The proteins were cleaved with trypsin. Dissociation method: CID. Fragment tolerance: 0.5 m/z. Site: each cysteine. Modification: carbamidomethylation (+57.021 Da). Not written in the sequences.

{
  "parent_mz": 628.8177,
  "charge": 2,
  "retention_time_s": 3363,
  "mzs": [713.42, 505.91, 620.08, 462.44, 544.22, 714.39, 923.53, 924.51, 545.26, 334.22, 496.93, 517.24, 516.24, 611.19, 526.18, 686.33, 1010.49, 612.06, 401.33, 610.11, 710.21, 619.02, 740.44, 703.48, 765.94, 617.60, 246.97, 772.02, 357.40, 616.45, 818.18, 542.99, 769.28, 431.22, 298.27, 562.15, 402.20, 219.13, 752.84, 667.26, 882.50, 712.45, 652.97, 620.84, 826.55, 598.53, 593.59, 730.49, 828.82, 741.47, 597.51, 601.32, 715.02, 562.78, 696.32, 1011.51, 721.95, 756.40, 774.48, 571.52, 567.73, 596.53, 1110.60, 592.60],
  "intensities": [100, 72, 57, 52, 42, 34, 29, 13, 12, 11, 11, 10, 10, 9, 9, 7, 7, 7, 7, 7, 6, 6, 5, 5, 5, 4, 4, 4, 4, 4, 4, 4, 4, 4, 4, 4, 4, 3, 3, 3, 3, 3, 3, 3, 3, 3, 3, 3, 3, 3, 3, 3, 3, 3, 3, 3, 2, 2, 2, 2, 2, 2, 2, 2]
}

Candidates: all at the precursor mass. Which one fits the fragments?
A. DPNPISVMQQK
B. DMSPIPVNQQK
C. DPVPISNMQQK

DMSPIPVNQQK (B). b and y ions that find a matching peak: 2 for A, 16 for B and 2 for C.

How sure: 99%
Annotated peaks: 517.24 = y4, 616.45 = y5, 713.42 = y6, 826.55 = y7, 923.53 = y8, 462.44 = y8^2, 1010.49 = y9, 505.91 = y9^2, 334.22 = b3, 431.22 = b4, 544.22 = b5, 740.44 = b7, 1110.60 = b10, 696.32 = y6-NH3, 496.93 = y9-H2O^2, 526.18 = b5-H2O, 219.13 = a2, 516.24 = a5, 620.08 = parent-H2O^2, 545.26 = b5 isotope, 714.39 = y6 isotope, 741.47 = b7 isotope, 924.51 = y8 isotope, 1011.51 = y9 isotope